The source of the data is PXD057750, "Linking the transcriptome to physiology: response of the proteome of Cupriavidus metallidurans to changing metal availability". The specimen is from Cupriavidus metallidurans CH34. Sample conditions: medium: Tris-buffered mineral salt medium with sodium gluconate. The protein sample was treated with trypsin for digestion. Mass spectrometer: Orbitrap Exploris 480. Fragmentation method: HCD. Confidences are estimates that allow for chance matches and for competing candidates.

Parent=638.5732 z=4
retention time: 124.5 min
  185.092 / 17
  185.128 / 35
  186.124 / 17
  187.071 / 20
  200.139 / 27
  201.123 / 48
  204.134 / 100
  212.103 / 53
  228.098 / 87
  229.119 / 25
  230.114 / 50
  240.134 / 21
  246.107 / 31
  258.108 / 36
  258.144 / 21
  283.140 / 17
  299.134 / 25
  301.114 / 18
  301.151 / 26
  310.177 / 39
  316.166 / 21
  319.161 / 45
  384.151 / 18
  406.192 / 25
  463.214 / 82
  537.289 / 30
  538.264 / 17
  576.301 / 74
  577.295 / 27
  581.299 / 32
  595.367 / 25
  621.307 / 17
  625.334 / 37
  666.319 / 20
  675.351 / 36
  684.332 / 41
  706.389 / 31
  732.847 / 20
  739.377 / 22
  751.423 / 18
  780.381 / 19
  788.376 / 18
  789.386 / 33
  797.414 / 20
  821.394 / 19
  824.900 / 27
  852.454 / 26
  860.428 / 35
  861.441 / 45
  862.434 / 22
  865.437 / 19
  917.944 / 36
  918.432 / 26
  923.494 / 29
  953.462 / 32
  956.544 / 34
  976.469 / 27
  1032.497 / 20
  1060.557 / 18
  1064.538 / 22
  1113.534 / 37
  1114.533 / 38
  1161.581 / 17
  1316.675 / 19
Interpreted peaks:
- y2, 310.177
- y5, 625.334
- y6, 739.377
- y7, 852.454
- y8, 923.494
- y9, 1060.557
- y14^2+, 821.394
- b2, 200.139
- b7, 684.332
- b8, 797.414
- y14-CH4SO^2+, 789.386
- b6-H2O^2+, 283.140
- b7-H2O, 666.319
- b8-NH3, 780.381
Assignment: AKPDGNTLLM[+15.9949]AFDTHAINPFAYK
Estimated probability: 99%
Next best: none found
PTMs: oxidation on M10
Formula: C116H175N29O34S
Mass error: +2.3 ppm
Intensity explained: 18%
Bond coverage: 10 of 22
Taxon: Cupriavidus metallidurans
Precursor neutral mass: 2550.264 Da
Order taken from the database: A1-K2, P3-T7, M10-T14, P19-A21, Y22-K23